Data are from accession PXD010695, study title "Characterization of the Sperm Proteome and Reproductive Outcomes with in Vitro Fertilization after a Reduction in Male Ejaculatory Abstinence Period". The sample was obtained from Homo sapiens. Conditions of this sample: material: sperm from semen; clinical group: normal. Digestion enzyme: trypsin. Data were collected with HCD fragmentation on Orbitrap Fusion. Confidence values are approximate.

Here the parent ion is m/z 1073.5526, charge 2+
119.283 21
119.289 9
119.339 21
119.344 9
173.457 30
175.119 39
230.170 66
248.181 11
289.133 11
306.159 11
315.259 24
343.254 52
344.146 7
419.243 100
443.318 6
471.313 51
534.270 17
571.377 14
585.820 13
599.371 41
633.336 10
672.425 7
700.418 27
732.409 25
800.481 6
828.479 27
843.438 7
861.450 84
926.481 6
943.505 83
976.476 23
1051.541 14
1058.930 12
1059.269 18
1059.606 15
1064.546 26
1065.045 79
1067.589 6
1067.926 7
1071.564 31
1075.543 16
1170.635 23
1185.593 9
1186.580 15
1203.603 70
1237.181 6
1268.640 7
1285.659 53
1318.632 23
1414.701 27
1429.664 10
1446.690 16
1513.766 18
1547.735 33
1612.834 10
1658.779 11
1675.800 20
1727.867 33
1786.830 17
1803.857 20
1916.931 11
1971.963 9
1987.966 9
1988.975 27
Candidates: {"(tmt)-LQQTQN(deam)QVDEVVDIMR": "99%"}
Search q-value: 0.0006 | Protein's organism: Homo sapiens | Measured neutral mass: 2145.091 Da | Residues the ladder does not order: none
What each peak is: y1 at 175.119; y2 at 306.159; y3 at 419.243; y4 at 534.270; y5 at 633.336; y6 at 732.409; y7 at 861.450; y8 at 976.476; y9 at 1075.543; y10 at 1203.603; y11 at 1318.632; y12 at 1446.690; y13 at 1547.735; y14 at 1675.800; y15 at 1803.857; b1 at 343.254; b2 at 471.313; b3 at 599.371; b4 at 700.418; b5 at 828.479; b6 at 943.505; b7 at 1071.564; b8 at 1170.635; b9 at 1285.659; b10 at 1414.701; b11 at 1513.766; b12 at 1612.834; b13 at 1727.867; y2-NH3 at 289.133; y7-H2O at 843.438; y10-H2O at 1185.593; y10-NH3 at 1186.580; y12-NH3 at 1429.664; y14-NH3 at 1658.779; y15-NH3 at 1786.830; b6-NH3 at 926.481; b9-NH3 at 1268.640; a1 at 315.259; a2 at 443.318; a3 at 571.377; a4 at 672.425; a5 at 800.481; precursor-H2O^2 at 1064.546; precursor-NH3^2 at 1065.045; int. VDE at 344.146; tag ion at 230.170